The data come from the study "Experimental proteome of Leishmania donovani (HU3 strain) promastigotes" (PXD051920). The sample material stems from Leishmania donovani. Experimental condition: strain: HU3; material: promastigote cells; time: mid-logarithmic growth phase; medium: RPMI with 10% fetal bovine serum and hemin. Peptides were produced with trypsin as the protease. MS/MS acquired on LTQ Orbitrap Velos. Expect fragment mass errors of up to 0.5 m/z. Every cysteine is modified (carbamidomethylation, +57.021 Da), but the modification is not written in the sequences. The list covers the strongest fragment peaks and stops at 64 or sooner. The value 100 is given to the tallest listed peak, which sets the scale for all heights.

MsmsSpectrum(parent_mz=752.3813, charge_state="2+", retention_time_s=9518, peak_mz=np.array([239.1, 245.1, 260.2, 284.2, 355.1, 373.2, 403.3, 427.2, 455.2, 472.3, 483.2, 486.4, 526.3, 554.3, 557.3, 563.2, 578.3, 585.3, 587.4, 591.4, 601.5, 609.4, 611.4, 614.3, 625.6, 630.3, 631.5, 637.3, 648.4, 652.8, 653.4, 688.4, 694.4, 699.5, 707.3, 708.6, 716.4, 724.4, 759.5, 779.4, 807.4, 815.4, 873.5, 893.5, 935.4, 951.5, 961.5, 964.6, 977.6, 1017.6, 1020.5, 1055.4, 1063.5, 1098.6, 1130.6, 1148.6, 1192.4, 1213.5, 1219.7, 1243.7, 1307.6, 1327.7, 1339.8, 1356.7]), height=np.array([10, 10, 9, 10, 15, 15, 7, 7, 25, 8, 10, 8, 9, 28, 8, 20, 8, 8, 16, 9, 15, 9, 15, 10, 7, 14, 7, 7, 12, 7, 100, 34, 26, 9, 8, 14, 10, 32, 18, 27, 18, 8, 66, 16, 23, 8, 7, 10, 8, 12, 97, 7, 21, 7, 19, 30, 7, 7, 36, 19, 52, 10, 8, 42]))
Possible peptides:
1. PVPFQQLMCEVR | very likely
Modifications: only the fixed ones | Molecular formula: C66H106N18O18S2 | Share of listed intensity explained: 16% | Measured neutral mass: 1502.748 Da | Residues the ladder does not order: P1-V2, P3-F4, E10-R12
Ions assigned:
mz,ion
1307.6,y10
694.4,y5
935.4,y7
1063.5,y8
563.2,y4
807.4,y6
1192.4,y9-H2O
1213.5,b10-NH3
403.3,y3